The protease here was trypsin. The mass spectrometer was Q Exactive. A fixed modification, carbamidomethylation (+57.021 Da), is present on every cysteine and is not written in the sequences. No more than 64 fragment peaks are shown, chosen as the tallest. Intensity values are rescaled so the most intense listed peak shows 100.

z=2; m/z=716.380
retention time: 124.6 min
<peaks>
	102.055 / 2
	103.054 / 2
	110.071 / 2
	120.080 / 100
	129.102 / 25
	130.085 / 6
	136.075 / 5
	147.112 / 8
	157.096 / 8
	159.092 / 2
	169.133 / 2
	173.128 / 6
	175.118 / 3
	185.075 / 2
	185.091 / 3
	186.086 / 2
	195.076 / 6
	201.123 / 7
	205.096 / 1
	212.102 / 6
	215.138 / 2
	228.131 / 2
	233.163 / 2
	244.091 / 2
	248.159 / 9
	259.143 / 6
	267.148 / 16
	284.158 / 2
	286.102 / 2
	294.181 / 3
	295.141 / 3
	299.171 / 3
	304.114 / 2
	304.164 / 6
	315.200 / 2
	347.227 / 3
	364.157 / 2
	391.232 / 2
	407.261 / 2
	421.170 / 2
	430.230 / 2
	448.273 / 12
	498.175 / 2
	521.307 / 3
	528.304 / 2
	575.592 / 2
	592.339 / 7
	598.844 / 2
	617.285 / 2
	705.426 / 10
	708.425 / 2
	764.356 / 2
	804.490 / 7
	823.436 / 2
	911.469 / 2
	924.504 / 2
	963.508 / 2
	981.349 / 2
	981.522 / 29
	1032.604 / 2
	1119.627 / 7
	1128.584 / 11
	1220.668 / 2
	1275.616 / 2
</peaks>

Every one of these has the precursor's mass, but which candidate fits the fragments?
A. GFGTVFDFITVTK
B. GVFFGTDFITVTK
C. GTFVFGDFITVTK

B, GVFFGTDFITVTK.

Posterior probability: 0.99
Assignments:
147.112,y1
248.159,y2
347.227,y3
448.273,y4
708.425,y6
924.504,y8
981.522,y9
1128.584,y10
157.096,b2
304.164,b3
130.085,y1-17
963.508,y9-18
129.102,a2
173.128,int TV-28
201.123,int TV
205.096,int FG
215.138,int IT
267.148,int FF-28
295.141,int FF
421.170,int FGTD
120.080,F immonium